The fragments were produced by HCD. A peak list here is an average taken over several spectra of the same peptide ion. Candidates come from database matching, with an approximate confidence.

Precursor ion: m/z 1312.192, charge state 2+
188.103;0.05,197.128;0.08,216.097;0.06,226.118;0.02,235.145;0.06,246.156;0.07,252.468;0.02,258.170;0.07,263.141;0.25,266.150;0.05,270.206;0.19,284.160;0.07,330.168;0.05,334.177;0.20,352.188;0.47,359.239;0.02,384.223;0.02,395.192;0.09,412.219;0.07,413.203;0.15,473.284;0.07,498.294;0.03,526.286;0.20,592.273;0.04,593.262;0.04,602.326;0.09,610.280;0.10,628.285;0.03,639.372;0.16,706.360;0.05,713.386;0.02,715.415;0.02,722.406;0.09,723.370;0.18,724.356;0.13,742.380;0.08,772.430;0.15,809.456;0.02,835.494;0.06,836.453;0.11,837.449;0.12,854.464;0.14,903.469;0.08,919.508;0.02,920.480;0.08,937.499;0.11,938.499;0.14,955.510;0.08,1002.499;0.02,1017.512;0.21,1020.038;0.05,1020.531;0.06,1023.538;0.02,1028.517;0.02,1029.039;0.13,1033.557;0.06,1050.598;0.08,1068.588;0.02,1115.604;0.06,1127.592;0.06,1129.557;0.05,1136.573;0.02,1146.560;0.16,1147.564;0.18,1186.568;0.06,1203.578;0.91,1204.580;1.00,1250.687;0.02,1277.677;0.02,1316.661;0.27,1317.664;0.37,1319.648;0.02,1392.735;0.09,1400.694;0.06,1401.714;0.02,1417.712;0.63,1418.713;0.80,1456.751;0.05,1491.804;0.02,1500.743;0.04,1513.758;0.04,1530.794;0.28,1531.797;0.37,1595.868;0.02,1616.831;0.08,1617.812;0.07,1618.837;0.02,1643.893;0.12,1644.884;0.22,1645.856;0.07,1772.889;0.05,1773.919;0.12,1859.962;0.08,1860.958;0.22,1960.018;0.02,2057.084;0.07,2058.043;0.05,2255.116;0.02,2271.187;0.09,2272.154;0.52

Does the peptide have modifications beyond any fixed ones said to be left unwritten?
Yes, cyclisation to pyroglutamate on E1.

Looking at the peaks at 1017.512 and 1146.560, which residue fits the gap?
gap=129.048; residue=glutamate (E); residue mass=129.043

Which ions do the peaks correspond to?
246.16 -> y2 +AR, 359.24 -> y3 +L, 473.28 -> y4 +N, 602.33 -> y5 +E, 715.42 -> y6 +L, 772.43 -> y7 +G, 903.47 -> y8 +M, 1017.51 -> y9 +N, 1146.56 -> y10 +E, 1203.58 -> y11 +G, 1316.66 -> y12 +L, 1417.71 -> y13 +T, 1530.79 -> y14 +I, 1643.89 -> y15 +L, 1859.96 -> y17 +SE, 2271.19 -> y21, 1186.57 -> y11-NH3, 1400.69 -> y13-NH3, 1513.76 -> y14-NH3, 1020.04 -> y19-NH3^2, 197.13 -> a2, 266.15 -> int. PVS-H2O, 284.16 -> int. PVS, 330.17 -> int. SEL, 412.22 -> int. NTPV, 413.20 -> int. PVSE, 526.29 -> int. PVSEL, 639.37 -> int. PVSELI, 1020.53 -> y19-NH3^2 M+1, 1147.56 -> y10 M+1, 1204.58 -> y11 M+1, 1317.66 -> y12 M+1, 1401.71 -> y13-NH3 M+1, 1418.71 -> y13 M+1, 1531.80 -> y14 M+1, 1644.88 -> y15 M+1

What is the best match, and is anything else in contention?
E[Glu->pyro-Glu]LKNTPVSELITLGENMGLENLAR (99%)

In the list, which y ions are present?
y2, y3, y4, y5, y6, y7, y8, y9, y10, y11, y12, y13, y14, y15, y17 and y21.

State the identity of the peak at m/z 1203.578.
It is y11 at m/z 1203.578: the last 11 residues (GENMGLENLAR), charge 1+.

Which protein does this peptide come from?
Transcription termination factor Rho (rho, P0AG30), residues 5 to 28.